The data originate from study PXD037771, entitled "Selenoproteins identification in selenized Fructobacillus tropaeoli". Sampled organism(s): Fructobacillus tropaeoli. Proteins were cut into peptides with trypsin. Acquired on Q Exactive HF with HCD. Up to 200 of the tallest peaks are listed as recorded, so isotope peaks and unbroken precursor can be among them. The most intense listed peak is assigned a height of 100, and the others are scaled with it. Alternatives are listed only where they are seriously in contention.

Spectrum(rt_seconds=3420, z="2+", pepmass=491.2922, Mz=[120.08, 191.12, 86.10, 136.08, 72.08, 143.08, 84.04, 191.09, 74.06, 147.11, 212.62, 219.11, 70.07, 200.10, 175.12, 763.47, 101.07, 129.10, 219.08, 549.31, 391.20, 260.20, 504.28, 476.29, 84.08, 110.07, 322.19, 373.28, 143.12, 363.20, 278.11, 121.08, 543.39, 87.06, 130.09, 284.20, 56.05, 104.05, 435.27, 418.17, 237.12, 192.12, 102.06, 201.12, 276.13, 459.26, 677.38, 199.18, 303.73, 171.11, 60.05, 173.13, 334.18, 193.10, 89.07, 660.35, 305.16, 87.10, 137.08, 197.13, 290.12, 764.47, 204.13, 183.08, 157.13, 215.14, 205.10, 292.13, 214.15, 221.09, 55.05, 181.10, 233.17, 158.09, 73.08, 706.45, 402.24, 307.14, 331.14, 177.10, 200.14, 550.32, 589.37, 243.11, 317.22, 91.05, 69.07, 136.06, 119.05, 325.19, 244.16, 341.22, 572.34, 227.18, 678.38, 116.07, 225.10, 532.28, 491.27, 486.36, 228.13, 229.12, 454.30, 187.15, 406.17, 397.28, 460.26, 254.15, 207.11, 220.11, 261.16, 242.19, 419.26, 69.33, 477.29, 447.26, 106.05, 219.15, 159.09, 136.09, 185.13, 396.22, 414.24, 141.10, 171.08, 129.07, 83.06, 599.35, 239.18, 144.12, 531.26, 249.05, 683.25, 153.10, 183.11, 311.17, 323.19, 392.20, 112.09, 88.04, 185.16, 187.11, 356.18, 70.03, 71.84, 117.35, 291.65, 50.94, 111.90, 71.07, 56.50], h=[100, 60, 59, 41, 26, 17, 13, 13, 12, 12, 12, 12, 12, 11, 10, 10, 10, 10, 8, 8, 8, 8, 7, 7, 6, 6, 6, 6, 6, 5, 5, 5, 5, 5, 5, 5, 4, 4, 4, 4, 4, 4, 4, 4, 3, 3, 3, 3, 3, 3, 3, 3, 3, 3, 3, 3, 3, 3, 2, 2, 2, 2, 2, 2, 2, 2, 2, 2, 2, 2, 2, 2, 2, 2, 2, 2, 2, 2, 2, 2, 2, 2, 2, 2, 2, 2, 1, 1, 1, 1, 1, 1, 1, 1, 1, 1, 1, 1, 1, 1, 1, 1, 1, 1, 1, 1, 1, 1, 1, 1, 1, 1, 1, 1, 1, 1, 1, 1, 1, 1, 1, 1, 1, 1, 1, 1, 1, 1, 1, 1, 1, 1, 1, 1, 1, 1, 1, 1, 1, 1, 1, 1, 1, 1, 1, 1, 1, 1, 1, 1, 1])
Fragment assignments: 147.11: y1 +K; 260.20: y2 +I; 373.28: y3 +L; 486.36: y4 +L; 543.39: y5 +G; 706.45: y6 +Y; 763.47: y7 +G; 219.11: b2 +AF; 276.13: b3 +G; 129.10: y1-H2O; 130.09: y1-NH3; 242.19: y2-H2O; 447.26: y8-NH3++; 191.12: a2; 143.12: int GL-CO; 171.11: int GL; 177.10: int FG-CO; 193.10: int GY-CO; 199.18: int LL-CO; 205.10: int FG; 221.09: int GY; 227.18: int LL; 278.11: int GYG; 284.20: int GLL; 334.18: int YGL; 391.20: int GYGL; 397.28: int GLLI; 84.08: Imm-K-NH3; 86.10: Imm-L/I; 120.08: Imm-F; 136.08: Imm-Y; 87.10: Imm-L/I M+1; 121.08: Imm-F M+1; 137.08: Imm-Y M+1; 144.12: int GL-CO M+1; 192.12: a2 M+1; 220.11: b2 M+1; 392.20: int GYGL M+1; 764.47: y7 M+1
Putative peptide: AFGYGLLIK (very strong)
Mods: none | Molecular formula: C49H76N10O11 | Mass error: +0.3 ppm | Explained intensity: 54% | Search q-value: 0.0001 | Precursor neutral mass: 980.570 Da